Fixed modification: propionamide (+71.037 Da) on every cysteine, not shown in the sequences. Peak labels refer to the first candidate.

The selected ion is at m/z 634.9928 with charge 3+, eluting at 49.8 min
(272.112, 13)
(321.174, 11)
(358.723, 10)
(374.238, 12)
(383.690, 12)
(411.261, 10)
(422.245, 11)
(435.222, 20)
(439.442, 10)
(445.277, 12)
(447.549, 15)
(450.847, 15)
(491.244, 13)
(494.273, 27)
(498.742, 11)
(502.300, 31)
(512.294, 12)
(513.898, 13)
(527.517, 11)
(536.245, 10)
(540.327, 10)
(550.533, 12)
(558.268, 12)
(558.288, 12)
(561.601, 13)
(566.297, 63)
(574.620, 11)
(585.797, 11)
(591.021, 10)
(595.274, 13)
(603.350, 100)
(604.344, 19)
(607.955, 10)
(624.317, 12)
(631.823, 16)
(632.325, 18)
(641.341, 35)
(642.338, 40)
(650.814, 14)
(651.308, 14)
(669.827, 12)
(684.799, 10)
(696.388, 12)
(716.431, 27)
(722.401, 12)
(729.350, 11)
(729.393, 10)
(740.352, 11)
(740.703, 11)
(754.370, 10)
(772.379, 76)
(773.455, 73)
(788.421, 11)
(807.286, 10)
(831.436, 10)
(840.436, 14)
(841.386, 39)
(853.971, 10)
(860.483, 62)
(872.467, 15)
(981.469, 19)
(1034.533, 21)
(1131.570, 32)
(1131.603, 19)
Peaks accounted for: y6 (603.350), b6 (772.379), y8 (773.455), y11 2+ (566.297), y9 (860.483), b5 (641.341), y5 (502.300), y7 (716.431), b4 (494.273), y10 (1034.533), b7 2+ (435.222), y12 2+ 13C (632.325), y12 2+ (631.823), b11 2+ (650.814), b5-NH3 (624.317), y3 (374.238), y4 (445.277), b5 2+ (321.174), b6-H2O (754.370), y7 2+ (358.723)
Best candidate: KDIHFMPCSGLTGANLK
Certainty: 0.65
Also possible: KDIHFMPCSGLTGANIK, 0.30
The sequence fits with Ile and with Leu.
Precursor neutral mass: 1901.957 Da

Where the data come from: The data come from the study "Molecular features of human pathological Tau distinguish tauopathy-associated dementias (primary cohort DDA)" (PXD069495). Species: Homo sapiens. Pathological Tau was isolated from post-mortem brains of people with different tauopathies (Alzheimer disease, familial AD, chronic traumatic encephalopathy, corticobasal degeneration, Pick's disease, progressive supranuclear palsy, dementia with Lewy bodies) and healthy controls to map disease-specific post-translational modifications. This subset holds data-dependent acquisition runs of sarkosyl-insoluble Tau fractions from Alzheimer disease and chronic traumatic encephalopathy cases. The sample: material: cerebral cortex; clinical group: chronic traumatic encephalopathy; extract: sarkosyl-insoluble fraction. The digestion used trypsin. Acquired on timsTOF Pro.